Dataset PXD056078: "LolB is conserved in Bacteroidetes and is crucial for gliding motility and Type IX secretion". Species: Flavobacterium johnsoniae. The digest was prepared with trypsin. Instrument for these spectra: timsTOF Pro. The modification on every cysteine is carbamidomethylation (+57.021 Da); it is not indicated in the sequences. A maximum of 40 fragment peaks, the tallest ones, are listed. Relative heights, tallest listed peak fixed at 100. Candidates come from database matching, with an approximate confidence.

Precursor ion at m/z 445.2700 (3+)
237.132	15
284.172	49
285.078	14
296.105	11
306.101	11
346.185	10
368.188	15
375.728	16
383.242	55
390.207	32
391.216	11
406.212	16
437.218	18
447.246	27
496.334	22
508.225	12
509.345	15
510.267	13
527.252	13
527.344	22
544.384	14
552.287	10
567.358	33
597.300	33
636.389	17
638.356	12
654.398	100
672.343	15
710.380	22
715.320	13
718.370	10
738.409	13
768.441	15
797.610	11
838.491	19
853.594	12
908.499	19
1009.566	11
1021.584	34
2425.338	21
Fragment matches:
284.172 y2 +HK
383.242 y3 +V
496.334 y4 +L
567.358 y5 +A
654.398 y6 +S
908.499 y8 +TH(ox)
1021.584 y9 +L
838.491 b8
636.389 y6-H2O
509.345 b5-H2O
Peptide: KLALTH(ox)SALVHK
Probability correct: 0.75
Precursor neutral mass: 1332.788 Da